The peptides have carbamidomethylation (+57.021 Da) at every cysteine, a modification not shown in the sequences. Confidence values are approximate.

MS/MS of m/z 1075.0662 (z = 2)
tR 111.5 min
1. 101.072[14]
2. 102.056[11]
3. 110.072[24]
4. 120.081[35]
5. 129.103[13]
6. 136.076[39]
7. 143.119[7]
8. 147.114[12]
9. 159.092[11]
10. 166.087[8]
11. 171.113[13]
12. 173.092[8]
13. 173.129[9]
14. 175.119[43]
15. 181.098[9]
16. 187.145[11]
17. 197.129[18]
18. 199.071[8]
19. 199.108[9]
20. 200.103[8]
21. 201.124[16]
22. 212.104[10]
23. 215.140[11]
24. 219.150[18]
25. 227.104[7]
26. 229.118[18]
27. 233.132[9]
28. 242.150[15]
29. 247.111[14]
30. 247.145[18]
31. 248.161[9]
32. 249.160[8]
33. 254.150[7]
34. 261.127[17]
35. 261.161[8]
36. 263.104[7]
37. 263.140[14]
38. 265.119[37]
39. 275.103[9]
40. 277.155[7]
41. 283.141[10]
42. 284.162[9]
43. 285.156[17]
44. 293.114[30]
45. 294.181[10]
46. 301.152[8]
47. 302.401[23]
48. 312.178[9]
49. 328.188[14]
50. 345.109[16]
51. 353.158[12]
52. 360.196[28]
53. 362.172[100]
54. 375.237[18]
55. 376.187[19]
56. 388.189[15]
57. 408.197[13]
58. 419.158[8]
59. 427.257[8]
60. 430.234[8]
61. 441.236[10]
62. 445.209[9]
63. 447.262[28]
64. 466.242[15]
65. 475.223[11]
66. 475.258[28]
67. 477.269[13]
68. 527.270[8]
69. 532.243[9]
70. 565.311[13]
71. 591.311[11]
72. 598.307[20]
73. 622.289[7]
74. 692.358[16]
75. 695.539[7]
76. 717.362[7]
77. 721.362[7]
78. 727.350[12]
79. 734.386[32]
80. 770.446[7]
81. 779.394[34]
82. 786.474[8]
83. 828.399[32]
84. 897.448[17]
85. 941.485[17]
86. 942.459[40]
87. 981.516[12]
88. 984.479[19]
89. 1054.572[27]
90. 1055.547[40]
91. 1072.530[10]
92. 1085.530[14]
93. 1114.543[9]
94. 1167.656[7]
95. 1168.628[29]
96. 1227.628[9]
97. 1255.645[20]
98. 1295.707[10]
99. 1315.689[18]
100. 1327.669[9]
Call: VFDLVM(+15.99)LFIIYSTNTQTK - high, 99%
Mods: oxidation on M6
Formula: C100H157N21O29S
Theoretical neutral mass: 2148.1177 Da
Mass error: +0.1 ppm
Matched intensity: 40%
Bond coverage: 14 of 17
Organism: Homo sapiens
Residues the ladder does not order: V1-F2, V5-M6, T15-Q16
Assignments: 101.072 (imm Q), 120.081 (imm F), 129.103 (y1-H2O), 136.076 (imm Y), 147.114 (y1), 219.150 (a2), 247.145 (b2), 248.161 (y2), 328.188 (DLV internal), 360.196 (LVM(+15.99) internal), 362.172 (b3), 376.187 (FDL internal), 408.197 (M(+15.99)LF internal), 445.209 (TNTQ internal), 447.262 (a4), 475.223 (DLVM(+15.99) internal), 475.258 (b4), 477.269 (y4), 591.311 (y5), 692.358 (y6), 721.362 (b6), 770.446 (b7-CH4SO), 779.394 (y7), 942.459 (y8), 981.516 (b8), 1055.547 (y9), 1168.628 (y10), 1315.689 (y11)

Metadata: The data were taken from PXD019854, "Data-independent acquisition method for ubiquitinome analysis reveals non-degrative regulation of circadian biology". Species sampled: Homo sapiens. Sample details: strain: U2OS; material: cells; treatment: MG132 (proteasome inhibitor); dose: 10 µM; time: 4 h; medium: DMEM with 10% fetal bovine serum; extract: diGly (K-ε-GG) antibody enrichment; fraction: pool P2. Proteolytic enzyme: trypsin. Note that the data were acquired on Q Exactive with HCD fragmentation.